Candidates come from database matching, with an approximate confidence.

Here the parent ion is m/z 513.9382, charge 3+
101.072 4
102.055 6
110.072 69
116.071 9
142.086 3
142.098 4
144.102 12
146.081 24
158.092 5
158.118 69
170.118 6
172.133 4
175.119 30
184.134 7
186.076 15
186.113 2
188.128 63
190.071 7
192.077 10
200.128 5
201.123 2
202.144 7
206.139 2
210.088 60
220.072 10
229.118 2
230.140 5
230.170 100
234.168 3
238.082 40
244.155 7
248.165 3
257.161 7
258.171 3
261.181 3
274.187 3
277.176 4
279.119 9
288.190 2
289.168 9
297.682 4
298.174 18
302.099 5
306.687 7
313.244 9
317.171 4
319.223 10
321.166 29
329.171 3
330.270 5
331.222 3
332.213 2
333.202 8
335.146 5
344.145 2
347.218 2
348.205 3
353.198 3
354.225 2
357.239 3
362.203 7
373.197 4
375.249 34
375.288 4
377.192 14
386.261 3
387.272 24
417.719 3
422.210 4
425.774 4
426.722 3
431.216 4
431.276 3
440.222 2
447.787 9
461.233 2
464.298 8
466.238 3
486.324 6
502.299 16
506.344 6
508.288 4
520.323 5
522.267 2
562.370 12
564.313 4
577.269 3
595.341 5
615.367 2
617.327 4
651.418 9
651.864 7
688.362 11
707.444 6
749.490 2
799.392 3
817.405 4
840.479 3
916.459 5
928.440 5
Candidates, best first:
1. [TMT6plex]-HK[Succinyl]QEADDIVR (confidence 85%)
Modified residues: a TMT 6/10/11-plex tag on the N-terminus and succinylation on K2
Calculated mass: 1538.7892 Da
Mass error: +2.3 ppm
Matched intensity: 34%
From protein: Laminin subunit gamma-1 (Lamc1, P02468)
Observed mass: 1538.793 Da
Fragment ions: 230.170 intact tag, 110.072 imm. H, 175.119 y1, 387.272 y3, 298.174 b2++, 502.299 y4, 688.362 y6, 289.168 b2-H2O++, 257.161 y2-NH3, 362.203 b3++, 102.055 imm. E, 595.341 b2, 928.440 y8-NH3, 158.092 y1-NH3, 302.099 internal-ADD, 617.327 y5, 817.405 y7, 101.072 imm. Q, 353.198 b3-H2O++, 799.392 y7-H2O, 274.187 y2, 426.722 b4++, 417.719 b4-H2O++, 577.269 b7++, 344.145 internal-DDI

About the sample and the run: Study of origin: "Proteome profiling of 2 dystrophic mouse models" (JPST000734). Species: Mus musculus. Experimental condition: strain: C57BL/6 background; material: tibialis anterior muscle; health: mixed: healthy and Duchenne muscular dystrophy models; multiplexed genotypes: wild type, mdx, mdx52 (3 mice each); fraction: IEF fraction 33. Protease for the digest: trypsin. Note that the data were acquired on Q Exactive with HCD fragmentation.